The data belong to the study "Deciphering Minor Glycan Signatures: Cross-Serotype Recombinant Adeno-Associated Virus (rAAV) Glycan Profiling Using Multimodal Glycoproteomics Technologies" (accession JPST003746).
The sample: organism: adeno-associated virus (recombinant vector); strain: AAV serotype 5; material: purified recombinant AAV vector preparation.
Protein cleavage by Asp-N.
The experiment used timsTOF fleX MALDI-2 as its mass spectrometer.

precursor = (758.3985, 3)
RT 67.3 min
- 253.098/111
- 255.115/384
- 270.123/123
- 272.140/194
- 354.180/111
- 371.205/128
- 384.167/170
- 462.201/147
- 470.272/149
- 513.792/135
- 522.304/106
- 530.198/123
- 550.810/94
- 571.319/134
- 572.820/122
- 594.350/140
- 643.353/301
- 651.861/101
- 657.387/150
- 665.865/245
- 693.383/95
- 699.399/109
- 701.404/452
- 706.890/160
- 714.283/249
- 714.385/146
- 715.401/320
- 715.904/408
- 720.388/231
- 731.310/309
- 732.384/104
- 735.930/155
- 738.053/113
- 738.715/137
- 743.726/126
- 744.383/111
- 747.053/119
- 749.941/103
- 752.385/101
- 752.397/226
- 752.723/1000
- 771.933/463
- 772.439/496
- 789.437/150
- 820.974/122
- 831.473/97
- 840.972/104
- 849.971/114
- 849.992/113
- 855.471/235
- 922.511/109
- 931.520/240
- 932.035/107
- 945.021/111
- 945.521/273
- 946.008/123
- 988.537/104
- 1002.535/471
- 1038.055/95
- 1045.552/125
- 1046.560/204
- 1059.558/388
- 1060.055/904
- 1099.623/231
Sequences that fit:
1) DRVVTKSTRTWVLPSYNNH: 0.99
PTMs: none
Chemical formula: C100H157N31O30
Monoisotopic mass: 2272.1713 Da
Error: +1.1 ppm
Backbone bonds with an ion: 13 of 18
Cleavage: one end was not made by the enzyme
Stretches of unproven order: D1-R2, K6-S7, T8-R9, P14-Y16
What each peak is: p-NH3+++ at 752.723 | b18++ 13C at 1060.055 | b13++ 13C at 772.439 | b17++ at 1002.535 | b13++ at 771.933 | b12++ 13C at 715.904 | b18++ at 1059.558 | b12++ at 715.401 | y6 at 731.310 | b16++ at 945.521 | y6-NH3 at 714.283 | b11++ at 665.865 | b15-NH3++ at 855.471 | p-H2O+++ at 752.397 | b2 at 272.140 | y3 at 384.167 | b12-NH3++ at 706.890 | b4 at 470.272 | internal PSYN at 462.201 | b9-NH3++ at 513.792 | b5 at 571.319 | b3 at 371.205 | y2 at 270.123 | y4-NH3 at 530.198 | b10++ at 572.820 | y2-NH3 at 253.098 | b3-NH3 at 354.180 | y12++ at 744.383 | b9++ at 522.304